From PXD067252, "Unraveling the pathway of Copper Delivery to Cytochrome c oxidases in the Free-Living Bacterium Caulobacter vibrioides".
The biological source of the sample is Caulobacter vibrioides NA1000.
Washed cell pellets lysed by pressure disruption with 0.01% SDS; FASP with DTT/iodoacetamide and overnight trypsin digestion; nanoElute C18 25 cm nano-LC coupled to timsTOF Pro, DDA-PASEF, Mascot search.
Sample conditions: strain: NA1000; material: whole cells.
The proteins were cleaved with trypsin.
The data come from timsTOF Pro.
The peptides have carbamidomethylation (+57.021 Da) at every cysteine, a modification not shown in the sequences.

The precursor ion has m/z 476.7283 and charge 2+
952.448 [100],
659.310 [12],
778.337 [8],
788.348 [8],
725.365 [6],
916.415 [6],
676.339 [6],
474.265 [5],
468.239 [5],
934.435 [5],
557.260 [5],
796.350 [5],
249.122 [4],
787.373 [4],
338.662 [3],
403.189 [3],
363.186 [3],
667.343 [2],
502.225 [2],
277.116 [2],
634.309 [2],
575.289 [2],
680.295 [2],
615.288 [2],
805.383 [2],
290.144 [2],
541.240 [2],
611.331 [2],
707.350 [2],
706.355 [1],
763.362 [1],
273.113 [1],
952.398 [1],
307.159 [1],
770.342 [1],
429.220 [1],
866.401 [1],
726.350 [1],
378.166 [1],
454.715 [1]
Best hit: FETERDR (99%)
Molecular formula: C39H61N13O15; Monoisotopic mass: 951.4410 Da; Cleavages seen: 5 of 6; From protein: YjgP/YjgQ family membrane permease (CCNA_01761, A0A0H3C7C4); Residues: 134-140; Neutral mass: 951.442 Da; Residues whose order the peaks leave open: E4-R5
Assigned peaks: a2 249.122, b2 277.116, y2 290.144, b3 378.166, y6++ 403.189, y3-NH3 429.220, int. TERD 502.225, y4 575.289, y5-NH3 659.310, y5 676.339, b6 778.337, y6-H2O 787.373, y6-NH3 788.348, y6 805.383, parent 952.448